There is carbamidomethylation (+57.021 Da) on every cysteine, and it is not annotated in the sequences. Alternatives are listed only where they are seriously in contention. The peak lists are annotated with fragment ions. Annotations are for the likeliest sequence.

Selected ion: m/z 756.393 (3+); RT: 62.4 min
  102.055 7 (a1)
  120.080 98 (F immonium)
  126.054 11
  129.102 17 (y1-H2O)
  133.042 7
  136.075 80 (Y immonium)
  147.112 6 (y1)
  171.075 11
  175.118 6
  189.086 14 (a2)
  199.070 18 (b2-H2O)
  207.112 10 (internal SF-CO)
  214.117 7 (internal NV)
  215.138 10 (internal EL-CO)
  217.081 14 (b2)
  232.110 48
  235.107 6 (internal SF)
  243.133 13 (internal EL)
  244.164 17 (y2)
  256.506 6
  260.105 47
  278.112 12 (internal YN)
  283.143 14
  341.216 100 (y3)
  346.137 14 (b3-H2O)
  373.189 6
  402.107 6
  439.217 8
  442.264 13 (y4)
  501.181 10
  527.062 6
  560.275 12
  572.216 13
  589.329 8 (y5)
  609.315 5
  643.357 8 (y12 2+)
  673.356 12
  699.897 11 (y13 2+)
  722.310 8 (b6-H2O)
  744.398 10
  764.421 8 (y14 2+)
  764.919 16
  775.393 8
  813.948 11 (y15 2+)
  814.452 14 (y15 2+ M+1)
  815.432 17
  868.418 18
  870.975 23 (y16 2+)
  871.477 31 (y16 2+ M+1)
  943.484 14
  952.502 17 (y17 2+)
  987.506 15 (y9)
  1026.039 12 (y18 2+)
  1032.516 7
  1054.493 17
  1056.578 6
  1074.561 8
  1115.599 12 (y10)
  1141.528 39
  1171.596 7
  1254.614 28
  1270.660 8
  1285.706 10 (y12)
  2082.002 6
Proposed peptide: ESFYNVELGIKDPSVFTPPK
Reliability: very high
Molecular formula: C106H159N23O32

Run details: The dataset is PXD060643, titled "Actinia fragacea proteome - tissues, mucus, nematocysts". Sample: Actinia fragacea. Recorded for this sample: extract: SDT buffer protein extract, trypsin digest. Digestion of the proteins employed trypsin. MS/MS acquired on Q Exactive HF.